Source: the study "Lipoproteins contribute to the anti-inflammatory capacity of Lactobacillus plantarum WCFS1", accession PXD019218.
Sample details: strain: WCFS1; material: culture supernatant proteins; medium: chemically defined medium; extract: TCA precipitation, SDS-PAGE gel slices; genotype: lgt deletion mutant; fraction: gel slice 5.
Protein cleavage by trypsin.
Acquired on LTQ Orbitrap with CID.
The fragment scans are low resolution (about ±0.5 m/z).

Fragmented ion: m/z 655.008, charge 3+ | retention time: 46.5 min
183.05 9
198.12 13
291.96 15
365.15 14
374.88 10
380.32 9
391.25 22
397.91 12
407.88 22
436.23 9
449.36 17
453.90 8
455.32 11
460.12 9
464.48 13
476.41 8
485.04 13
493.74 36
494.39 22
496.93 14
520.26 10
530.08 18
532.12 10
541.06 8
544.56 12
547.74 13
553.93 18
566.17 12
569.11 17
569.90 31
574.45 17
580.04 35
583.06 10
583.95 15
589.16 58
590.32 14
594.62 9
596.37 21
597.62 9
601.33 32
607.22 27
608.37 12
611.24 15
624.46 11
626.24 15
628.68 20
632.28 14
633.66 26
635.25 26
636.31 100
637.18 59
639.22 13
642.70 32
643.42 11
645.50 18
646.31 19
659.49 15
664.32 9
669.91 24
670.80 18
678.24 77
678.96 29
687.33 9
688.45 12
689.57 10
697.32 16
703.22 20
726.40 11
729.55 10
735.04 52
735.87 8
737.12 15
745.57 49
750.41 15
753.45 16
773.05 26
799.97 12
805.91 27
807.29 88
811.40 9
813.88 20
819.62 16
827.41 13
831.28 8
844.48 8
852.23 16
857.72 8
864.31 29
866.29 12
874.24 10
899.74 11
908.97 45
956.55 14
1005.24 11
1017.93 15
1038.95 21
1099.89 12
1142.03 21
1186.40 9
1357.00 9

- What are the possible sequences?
  VNQIGTLTETVEAIEM(ox)AK - 99%

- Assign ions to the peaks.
  y3²⁺ 183.05, y3 365.15, b11-H2O²⁺ 569.90, y5 607.22, y5 iso1 608.37, b12²⁺ 643.42, y6 678.24, b13²⁺ 678.96, b14²⁺ 735.04, b15²⁺ 799.97, y7 807.29, y15²⁺ 811.40, b8 827.41, b17²⁺ 908.97

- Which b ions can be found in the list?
  b8, b12, b13, b14, b15 and b17.

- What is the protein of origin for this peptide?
  Enolase 1 (eno1, Q88YH3), residues 343 to 360.

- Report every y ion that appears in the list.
  y3, y5, y6, y7 and y15.

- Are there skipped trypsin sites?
  Missed cleavages: none.